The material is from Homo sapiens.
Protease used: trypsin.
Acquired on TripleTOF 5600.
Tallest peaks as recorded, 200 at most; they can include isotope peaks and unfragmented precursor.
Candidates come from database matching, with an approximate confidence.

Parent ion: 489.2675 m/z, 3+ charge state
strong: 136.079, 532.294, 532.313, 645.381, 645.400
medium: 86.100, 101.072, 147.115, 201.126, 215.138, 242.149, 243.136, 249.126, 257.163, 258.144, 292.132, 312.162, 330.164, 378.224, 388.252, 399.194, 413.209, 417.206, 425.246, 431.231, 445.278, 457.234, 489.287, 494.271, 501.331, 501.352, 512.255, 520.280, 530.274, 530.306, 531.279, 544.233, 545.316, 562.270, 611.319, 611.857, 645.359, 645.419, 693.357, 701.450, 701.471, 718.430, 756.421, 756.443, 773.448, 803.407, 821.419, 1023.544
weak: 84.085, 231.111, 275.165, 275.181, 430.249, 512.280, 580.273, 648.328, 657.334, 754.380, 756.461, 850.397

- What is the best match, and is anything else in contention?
  LESLSYQLSGLQK 99%

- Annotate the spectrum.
  86.100 imm L/I, 101.072 imm Q, 136.079 imm Y, 147.115 y1, 201.126 int SL, 215.138 a2, 242.149 int QL, 243.136 b2, 257.163 y2-H2O, 258.144 y2-NH3, 292.132 int YQ, 312.162 b3-H2O, 330.164 b3, 378.224 y7-H2O²⁺, 388.252 y3, 425.246 b4-H2O, 445.278 y4, 512.280 y9²⁺, 530.274 b5, 531.279 b5+i, 532.313 y5, 645.400 y6, 693.357 b6, 756.421 y7-NH3, 773.448 y7, 803.407 b7-H2O, 821.419 b7, 1023.544 y9

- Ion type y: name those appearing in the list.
  y1, y3, y4, y5, y6, y7 and y9.

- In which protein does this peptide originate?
  Lamin-B2 (LMNB2, Q03252), residues 314 to 326.

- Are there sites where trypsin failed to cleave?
  Missed cleavages: none.